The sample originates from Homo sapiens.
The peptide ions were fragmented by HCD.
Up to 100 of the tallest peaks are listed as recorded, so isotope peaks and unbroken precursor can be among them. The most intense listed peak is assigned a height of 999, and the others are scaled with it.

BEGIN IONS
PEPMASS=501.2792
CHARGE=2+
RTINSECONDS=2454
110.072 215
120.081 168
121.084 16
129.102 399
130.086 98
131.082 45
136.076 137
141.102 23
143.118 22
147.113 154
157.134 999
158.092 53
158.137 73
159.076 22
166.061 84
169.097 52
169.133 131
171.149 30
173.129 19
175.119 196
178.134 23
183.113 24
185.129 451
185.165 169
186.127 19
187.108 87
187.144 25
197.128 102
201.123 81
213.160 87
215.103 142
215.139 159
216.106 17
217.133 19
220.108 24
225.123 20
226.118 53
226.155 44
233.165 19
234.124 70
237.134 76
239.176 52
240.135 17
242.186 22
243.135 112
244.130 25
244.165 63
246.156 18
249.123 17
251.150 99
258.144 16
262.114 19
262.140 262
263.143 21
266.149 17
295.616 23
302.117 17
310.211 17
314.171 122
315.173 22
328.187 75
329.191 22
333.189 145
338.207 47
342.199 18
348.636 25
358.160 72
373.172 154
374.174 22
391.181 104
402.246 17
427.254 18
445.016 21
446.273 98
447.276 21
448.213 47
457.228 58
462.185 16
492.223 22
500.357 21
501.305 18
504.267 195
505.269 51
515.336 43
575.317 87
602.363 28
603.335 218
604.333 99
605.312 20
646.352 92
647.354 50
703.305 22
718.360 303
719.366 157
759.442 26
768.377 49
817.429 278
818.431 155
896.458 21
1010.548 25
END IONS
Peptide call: ALVDVIEDK
How sure: 0.50
Alternatives: ALVDVLEDK, 0.50
Mass alone cannot separate the I and L versions.
Observed mass: 1000.544 Da
Peak assignments for the first candidate:
129.102	y1-H2O
130.086	y1-NH3
147.113	y1
157.134	a2
158.137	a2 M+1
185.129	b2
185.165	int(LV-CO)
187.108	int(VD-CO)
213.160	int(LV)
215.103	int(VD)
215.139	int(IE-CO)
216.106	int(VD) M+1
225.123	int(IE-H2O)
243.135	int(IE)
244.130	y2-H2O
262.140	y2
263.143	y2 M+1
314.171	int(VDV)
315.173	int(VDV) M+1
328.187	int(LVD)
329.191	int(LVD) M+1
342.199	int(VIE)
358.160	int(IED)
373.172	y3-H2O
374.174	y3-H2O M+1
391.181	y3
427.254	int(LVDV)
457.228	int(DVIE)
504.267	y4
505.269	y4 M+1
603.335	y5
604.333	y5 M+1
718.360	y6
719.366	y6 M+1
817.429	y7
818.431	y7 M+1